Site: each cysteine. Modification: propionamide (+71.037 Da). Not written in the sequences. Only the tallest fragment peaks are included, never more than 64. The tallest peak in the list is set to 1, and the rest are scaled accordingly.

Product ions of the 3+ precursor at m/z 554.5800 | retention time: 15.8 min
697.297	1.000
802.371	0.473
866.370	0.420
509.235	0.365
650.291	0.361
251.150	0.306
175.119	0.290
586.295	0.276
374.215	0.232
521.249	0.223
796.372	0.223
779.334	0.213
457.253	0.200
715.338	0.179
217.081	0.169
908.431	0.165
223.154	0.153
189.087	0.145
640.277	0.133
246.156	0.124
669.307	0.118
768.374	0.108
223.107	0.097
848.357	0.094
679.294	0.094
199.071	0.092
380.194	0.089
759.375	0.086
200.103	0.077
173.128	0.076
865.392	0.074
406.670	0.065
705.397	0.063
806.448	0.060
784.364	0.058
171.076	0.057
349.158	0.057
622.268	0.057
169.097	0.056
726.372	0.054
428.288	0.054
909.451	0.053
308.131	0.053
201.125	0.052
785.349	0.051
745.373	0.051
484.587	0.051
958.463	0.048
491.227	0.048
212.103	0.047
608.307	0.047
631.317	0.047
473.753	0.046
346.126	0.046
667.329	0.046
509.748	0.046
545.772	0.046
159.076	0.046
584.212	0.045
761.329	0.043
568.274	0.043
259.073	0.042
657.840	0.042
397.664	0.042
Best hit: HLEEMGVSEEM(ox)QAR (confident)
PTMs: oxidation on M11 | Molecular formula: C66H108N20O26S2 | Calculated mass: 1660.7185 Da | Precursor mass error: -0.2 ppm | Matched intensity: 78% | From protein: Prostacyclin synthase (Ptgis, O35074) | Species: Mus musculus | Order not fixed by the main ion series: H1-L2
Peak assignments:
b6	697.30
y7-CH4SO	802.37
y7	866.37
b4	509.24
y5	650.29
b2	251.15
y1	175.12
y5-CH4SO	586.30
y3	374.22
y4	521.25
b7	796.37
y6	779.33
y4-CH4SO	457.25
y6-CH4SO	715.34
int SE	217.08
a2	223.15
int SE-CO	189.09
b5	640.28
y2	246.16
a6	669.31
a7	768.37
y7-H2O	848.36
b6-H2O	679.29
int SE-H2O	199.07
b3	380.19
int QA	200.10
b8-H2O	865.39
b5-H2O	622.27
y9-CH4SO	958.46
b4-H2O	491.23
int SEE	346.13
y6-H2O	761.33

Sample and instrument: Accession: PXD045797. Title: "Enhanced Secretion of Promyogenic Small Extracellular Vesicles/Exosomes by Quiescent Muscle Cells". Species of origin: Mus musculus. The sample: strain: C2C12A2 myoblast subclone; material: small extracellular vesicles (exosomes) from culture supernatant; extract: ultracentrifugation exosome pellet, SDS-PAGE in-gel trypsin digest. Digestion enzyme: trypsin. The spectra come from Orbitrap Exploris 240, and fragmentation was by HCD.